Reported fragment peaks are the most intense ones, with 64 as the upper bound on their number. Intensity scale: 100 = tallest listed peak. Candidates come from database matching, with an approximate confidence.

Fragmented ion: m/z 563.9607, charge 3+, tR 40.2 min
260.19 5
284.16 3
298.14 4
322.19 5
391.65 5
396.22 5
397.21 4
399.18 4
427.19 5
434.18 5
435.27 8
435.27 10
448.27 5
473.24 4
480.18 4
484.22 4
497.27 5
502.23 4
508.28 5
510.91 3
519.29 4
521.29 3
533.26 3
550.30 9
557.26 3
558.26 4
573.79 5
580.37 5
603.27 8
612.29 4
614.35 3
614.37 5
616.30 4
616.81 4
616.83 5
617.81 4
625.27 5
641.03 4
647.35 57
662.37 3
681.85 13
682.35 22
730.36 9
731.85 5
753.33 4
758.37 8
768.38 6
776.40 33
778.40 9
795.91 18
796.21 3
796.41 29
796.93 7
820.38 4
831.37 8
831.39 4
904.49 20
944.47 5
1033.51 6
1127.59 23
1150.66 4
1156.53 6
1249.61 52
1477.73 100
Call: VIDLSEEKEPDIFR
Estimated confidence: firm, 99%
Could also be: n/a
Modified residues: none
Chemical formula: C75H120N18O26
Matched intensity: 61%
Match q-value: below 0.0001
From protein: Phosphoenolpyruvate carboxykinase (ATP) (pckA, A0A3M7TBK3)
Species: Chryseobacterium nematophagum
Residues the ladder does not order: S5-E6
Interpreted peaks:
260.19 5 unknown
284.16 3 unknown
298.14 4 unknown
322.19 5 y2
391.65 5 unknown
396.22 5 unknown
397.21 4 unknown
399.18 4 unknown
427.19 5 unknown
434.18 5 unknown
435.27 8 unknown
435.27 10 y3
448.27 5 unknown
473.24 4 internal PDIF
480.18 4 unknown
484.22 4 unknown
497.27 5 unknown
502.23 4 unknown
508.28 5 unknown
510.91 3 unknown
519.29 4 unknown
521.29 3 unknown
533.26 3 y4-NH3
550.30 9 y4
557.26 3 unknown
558.26 4 unknown
573.79 5 unknown
580.37 5 unknown
603.27 8 unknown
612.29 4 unknown
614.35 3 unknown
614.37 5 unknown
616.30 4 y10-H2O(2+)
616.81 4 y10-H2O(2+) isotope
616.83 5 unknown
617.81 4 unknown
625.27 5 unknown
641.03 4 unknown
647.35 57 y5
662.37 3 unknown
681.85 13 y11(2+)
682.35 22 unknown
730.36 9 y12-H2O(2+)
731.85 5 unknown
753.33 4 unknown
758.37 8 b13(2+)
768.38 6 b7-H2O
776.40 33 y6
778.40 9 unknown
795.91 18 y13(2+)
796.21 3 unknown
796.41 29 y13(2+) isotope
796.93 7 unknown
820.38 4 unknown
831.37 8 unknown
831.39 4 unknown
904.49 20 y7
944.47 5 unknown
1033.51 6 y8
1127.59 23 unknown
1150.66 4 unknown
1156.53 6 unknown
1249.61 52 y10
1477.73 100 y12

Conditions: The origin of the sample is Chryseobacterium nematophagum. The study asks how Rhs toxin complexes (RtnA, RtnB, RtnC) of Chryseobacterium nematophagum are secreted and whether secretion depends on the type IX secretion system. Culture supernatant proteins (secretomes) from wild type and a T9SS mutant were compared by label-free proteomics, three replicates each. Sample conditions: material: culture supernatant (secreted proteins); time: overnight culture; extract: TCA precipitation. The protease here was trypsin. These spectra were measured on timsTOF HT.